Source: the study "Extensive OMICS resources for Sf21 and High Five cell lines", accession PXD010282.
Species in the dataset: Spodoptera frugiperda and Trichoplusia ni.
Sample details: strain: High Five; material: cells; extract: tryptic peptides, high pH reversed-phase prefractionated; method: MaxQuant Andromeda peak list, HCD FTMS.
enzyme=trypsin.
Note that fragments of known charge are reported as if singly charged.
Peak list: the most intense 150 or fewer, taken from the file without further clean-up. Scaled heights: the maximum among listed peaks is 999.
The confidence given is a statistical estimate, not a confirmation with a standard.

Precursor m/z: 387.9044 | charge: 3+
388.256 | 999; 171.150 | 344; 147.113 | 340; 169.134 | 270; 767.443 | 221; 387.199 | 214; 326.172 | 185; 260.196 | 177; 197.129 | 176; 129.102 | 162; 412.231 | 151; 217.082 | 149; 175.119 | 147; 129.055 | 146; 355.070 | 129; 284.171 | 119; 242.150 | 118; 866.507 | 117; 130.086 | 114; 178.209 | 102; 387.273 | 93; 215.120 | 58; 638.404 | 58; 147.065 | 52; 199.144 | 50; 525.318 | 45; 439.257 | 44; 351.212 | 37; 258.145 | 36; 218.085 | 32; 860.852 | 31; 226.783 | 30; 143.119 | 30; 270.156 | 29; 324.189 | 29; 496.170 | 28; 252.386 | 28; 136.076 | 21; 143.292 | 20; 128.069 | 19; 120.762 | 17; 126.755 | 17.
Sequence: VVPVEILGAHK
Probability correct: 99%
Could also be: none in contention
Modified residues: none | Chemical formula: C54H92N14O14 | Bond coverage: 8 of 10 | Protein: Uncharacterized protein LOC113495986 (LOC113507796, A0A7E5X040) | Protein positions: 423-433 | Organism: Trichoplusia ni | Order not shown by the fragments: G8-A9
Peak annotations: 129.102 -> y1-18 | 130.086 -> y1-17 | 147.113 -> y1 | 169.134 -> internal VP-28 | 171.150 -> a2 | 197.129 -> internal VP | 199.144 -> b2 | 242.150 -> internal LGA | 284.171 -> y2 | 326.172 -> internal PVE | 412.231 -> y4 | 439.257 -> internal PVEI | 525.318 -> y5 | 638.404 -> y6 | 767.443 -> y7 | 866.507 -> y8